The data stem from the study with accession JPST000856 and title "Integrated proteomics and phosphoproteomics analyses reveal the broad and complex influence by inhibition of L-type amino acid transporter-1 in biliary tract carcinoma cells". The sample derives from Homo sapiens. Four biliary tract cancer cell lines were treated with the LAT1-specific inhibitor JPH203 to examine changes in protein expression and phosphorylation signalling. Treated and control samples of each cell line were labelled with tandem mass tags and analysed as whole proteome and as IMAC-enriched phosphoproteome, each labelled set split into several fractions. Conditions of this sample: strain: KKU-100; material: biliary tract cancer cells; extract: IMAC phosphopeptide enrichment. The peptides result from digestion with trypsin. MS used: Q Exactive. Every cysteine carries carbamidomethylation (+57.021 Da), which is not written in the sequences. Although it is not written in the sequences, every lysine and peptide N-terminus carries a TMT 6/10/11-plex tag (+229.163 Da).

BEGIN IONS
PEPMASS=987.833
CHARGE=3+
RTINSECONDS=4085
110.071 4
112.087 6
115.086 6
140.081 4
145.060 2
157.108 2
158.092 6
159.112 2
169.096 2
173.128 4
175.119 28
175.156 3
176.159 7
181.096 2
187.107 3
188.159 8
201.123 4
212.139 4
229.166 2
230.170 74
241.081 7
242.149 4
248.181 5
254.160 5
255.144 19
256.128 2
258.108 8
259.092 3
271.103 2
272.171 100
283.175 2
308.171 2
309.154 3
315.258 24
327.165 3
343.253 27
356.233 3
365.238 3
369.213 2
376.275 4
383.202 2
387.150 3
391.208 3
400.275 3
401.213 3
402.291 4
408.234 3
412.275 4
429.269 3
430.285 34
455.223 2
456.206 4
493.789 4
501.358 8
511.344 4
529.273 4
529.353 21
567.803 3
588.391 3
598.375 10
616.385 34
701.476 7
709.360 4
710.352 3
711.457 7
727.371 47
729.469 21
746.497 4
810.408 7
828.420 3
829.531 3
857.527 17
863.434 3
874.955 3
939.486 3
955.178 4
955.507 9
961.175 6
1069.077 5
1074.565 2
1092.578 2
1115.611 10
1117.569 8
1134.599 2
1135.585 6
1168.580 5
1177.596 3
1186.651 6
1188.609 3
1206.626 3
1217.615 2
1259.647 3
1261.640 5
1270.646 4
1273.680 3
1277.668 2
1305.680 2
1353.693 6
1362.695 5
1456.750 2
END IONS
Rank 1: ISVSLQEEASGGS[+79.9663]LAAPARTPTQEPR (75%); else ISVSLQEEASGGSLAAPART[+79.9663]PTQEPR (15%); else ISVSLQEEAS[+79.9663]GGSLAAPARTPTQEPR (10%)
These differ only in where the modification sits.
Protein: Patatin-like phospholipase domain-containing protein 6 (PNPLA6, Q8IY17)
Location: 445-470
Protein's organism: Homo sapiens
Precursor neutral mass: 2960.477 Da
Identified fragments for the first candidate: {"y2": 272.171, "whole tag": 230.170, "y6": 727.371, "b2": 430.285, "b4": 616.385, "y1": 175.119, "b1": 343.253, "a1": 315.258, "b5": 729.469, "b3": 529.353, "y2-NH3": 255.144, "b6": 857.527, "b4-H2O": 598.375, "b8": 1115.611, "precursor-H3PO4+++ isotope": 955.507, "a3": 501.358, "int QE": 258.108, "y7-H2O": 810.408, "int EE-H2O": 241.081, "b5-H2O": 711.457, "a5": 701.476, "y10-NH3": 1135.585, "y1-NH3": 158.092, "imm(R-NH3)": 112.087, "b9": 1186.651, "b20-H3PO4++": 1069.077, "y2-H2O": 254.160, "y6-H2O": 709.360, "int PTQE": 456.206, "b3-H2O": 511.344, "int SL-CO": 173.128, "precursor-H3PO4+++": 955.178, "int SL": 201.123, "y4": 529.273, "a2": 402.291, "b2-H2O": 412.275, "int LQ": 242.149, "y6-NH3": 710.352, "y10-H2O++": 567.803, "b10": 1273.680, "y3": 401.213, "a6": 829.531, "int QEE": 387.150, "a4": 588.391, "int EE": 259.092, "int PTQ": 327.165, "int SV": 187.107, "y18-H3PO4++": 874.955, "int PTQ-H2O": 309.154, "y11-NH3": 1206.626, "y7": 828.420, "int AP": 169.096, "int SV-CO": 159.112, "b13-H3PO4": 1456.750, "y24-H3PO4++": 1217.615, "y1-H2O": 157.108, "y10-H2O": 1134.599, "int SG": 145.060, "y12-NH3": 1277.668, "y3-H2O": 383.202}